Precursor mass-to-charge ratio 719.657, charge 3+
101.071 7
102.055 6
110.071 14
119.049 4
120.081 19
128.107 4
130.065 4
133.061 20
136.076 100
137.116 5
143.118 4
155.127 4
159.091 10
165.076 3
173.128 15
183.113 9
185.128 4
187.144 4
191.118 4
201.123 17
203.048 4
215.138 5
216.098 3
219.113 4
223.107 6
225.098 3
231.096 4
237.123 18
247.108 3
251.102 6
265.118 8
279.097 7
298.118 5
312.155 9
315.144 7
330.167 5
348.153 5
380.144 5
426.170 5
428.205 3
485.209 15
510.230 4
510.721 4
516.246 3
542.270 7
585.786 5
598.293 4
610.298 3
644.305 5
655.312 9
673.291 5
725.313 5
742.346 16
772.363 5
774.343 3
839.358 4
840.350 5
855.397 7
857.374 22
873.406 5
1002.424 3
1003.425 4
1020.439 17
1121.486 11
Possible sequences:
#1 VTEWQQTYTYDSGIHSGAN (secure, 99%)
Chemical formula: C94H133N25O34 | Theoretical neutral mass: 2155.9447 Da | Intensity explained: 78%
Matched peaks:
101.071 7 immonium Q
102.055 6 immonium E
110.071 14 immonium H
119.049 4 none
120.081 19 none
128.107 4 none
130.065 4 none
133.061 20 y1+
136.076 100 immonium Y
137.116 5 none
143.118 4 none
155.127 4 none
159.091 10 immonium W
165.076 3 none
173.128 15 a2+
183.113 9 b2-H2O+
185.128 4 none
187.144 4 none
191.118 4 none
201.123 17 b2+
203.048 4 none
215.138 5 none
216.098 3 int. SGA
219.113 4 none
223.107 6 none
225.098 3 int. HS
231.096 4 int. TE
237.123 18 int. TY-CO
247.108 3 int. TY-H2O
251.102 6 int. YD-CO
265.118 8 int. TY
279.097 7 int. YD
298.118 5 none
312.155 9 b3-H2O+
315.144 7 int. WQ
330.167 5 b3+
348.153 5 y4+
380.144 5 int. TYD
426.170 5 none
428.205 3 none
485.209 15 y5+
510.230 4 none
510.721 4 y10++
516.246 3 b4+
542.270 7 none
585.786 5 none
598.293 4 y6+
610.298 3 none
644.305 5 b5+
655.312 9 y7+
673.291 5 none
725.313 5 y8-NH3+
742.346 16 y8+
772.363 5 b6+
774.343 3 none
839.358 4 y9-H2O+
840.350 5 y9-NH3+
855.397 7 b7-H2O+
857.374 22 y9+
873.406 5 b7+
1002.424 3 y10-H2O+
1003.425 4 y10-H2O+ 13C
1020.439 17 y10+
1121.486 11 y11+

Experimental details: Sample species: Homo sapiens. Recorded for this sample: material: breast tumour tissue (FFPE) spiked with super-SILAC mix. The fragments were produced by HCD.